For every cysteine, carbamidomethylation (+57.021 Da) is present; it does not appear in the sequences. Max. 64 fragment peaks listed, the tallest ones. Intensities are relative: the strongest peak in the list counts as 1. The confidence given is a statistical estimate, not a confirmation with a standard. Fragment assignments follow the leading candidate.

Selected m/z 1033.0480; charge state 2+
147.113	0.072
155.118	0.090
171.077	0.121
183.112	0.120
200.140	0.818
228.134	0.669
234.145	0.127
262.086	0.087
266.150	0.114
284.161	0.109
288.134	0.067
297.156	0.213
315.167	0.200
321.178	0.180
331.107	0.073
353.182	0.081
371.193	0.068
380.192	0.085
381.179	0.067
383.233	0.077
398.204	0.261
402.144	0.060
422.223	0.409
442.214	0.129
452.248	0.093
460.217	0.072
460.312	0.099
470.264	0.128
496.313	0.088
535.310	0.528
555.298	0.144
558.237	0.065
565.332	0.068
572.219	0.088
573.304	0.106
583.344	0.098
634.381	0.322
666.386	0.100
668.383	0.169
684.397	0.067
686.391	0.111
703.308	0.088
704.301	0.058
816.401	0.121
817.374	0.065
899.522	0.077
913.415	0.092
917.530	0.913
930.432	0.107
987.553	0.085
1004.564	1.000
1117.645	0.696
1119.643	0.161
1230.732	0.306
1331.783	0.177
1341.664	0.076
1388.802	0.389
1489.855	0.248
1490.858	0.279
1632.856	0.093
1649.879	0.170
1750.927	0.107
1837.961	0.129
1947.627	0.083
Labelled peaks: y1+ at 147.113; y2+ at 234.145; y3+ at 321.178; y4+ at 422.223; y5+ at 535.310; y6+ at 634.381; y9+ at 917.530; y10+ at 1004.564; y11+ at 1117.645; y12+ at 1230.732; y13+ at 1331.783; y13++ at 666.386; y14+ at 1388.802; y15+ at 1489.855; y16+ at 1649.879; y17+ at 1750.927; y18+ at 1837.961; b2+ at 228.134; b3+ at 315.167; y9-H2O+ at 899.522; y14-NH3++ at 686.391; y16-NH3+ at 1632.856; b3-H2O+ at 297.156; b4-H2O+ at 398.204; b5-H2O+ at 558.237; b9-H2O+ at 930.432; a2+ at 200.140; internal TC at 262.086; internal PSV-H2O at 266.150; internal PSV at 284.161; internal SPSV at 371.193; internal PSVV at 383.233; internal PSVVL at 496.313; y15+ iso1 at 1490.858
Ranked matches:
* NISTCTGTLLSPSVVLTSSK | very strong, 99%
Modifications: only the fixed ones
Calculated monoisotopic mass: 2064.0773 Da
Share of listed intensity explained: 77%
Bond coverage: 16 of 19
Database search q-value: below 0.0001
Observed mass: 2064.081 Da
Order taken from the database: N1-I2, P12-V14

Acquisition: Protease used: trypsin. Fragment ions were generated by HCD.